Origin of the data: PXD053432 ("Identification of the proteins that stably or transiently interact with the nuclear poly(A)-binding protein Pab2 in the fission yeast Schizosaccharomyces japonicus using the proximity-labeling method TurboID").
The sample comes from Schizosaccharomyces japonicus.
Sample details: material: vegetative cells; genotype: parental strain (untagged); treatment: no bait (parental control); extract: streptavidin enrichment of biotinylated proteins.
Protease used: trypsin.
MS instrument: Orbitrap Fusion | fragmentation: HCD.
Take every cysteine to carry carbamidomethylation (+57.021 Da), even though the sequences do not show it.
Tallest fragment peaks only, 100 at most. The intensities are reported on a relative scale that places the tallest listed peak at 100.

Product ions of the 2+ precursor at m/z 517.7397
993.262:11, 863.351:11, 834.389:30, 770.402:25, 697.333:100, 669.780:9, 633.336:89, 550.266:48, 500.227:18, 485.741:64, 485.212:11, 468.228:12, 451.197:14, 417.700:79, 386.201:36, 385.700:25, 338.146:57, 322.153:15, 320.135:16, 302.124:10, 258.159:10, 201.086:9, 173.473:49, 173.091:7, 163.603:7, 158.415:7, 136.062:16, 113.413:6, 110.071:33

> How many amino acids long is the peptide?
8 residues.

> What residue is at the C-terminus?
The residue is arginine (R).

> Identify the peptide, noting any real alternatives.
AEHFVEM[Oxidation]R
Confidence: 99%
Competing matches: none found

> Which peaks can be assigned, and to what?
mz,ion
110.071,imm(H)
173.091,a2
201.086,b2
320.135,b3-H2O
322.153,y2
338.146,b3
385.700,y6-CH4SO++
417.700,y6++
451.197,y3
485.212,b4
485.741,p-CH4SO++
550.266,y4
633.336,y5-CH4SO
697.333,y5
834.389,y6

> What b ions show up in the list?
b2, b3 and b4.

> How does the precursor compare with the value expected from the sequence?
The error is -0.3 ppm, given a calculated m/z of 517.7398.

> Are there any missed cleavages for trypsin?
No missed sites.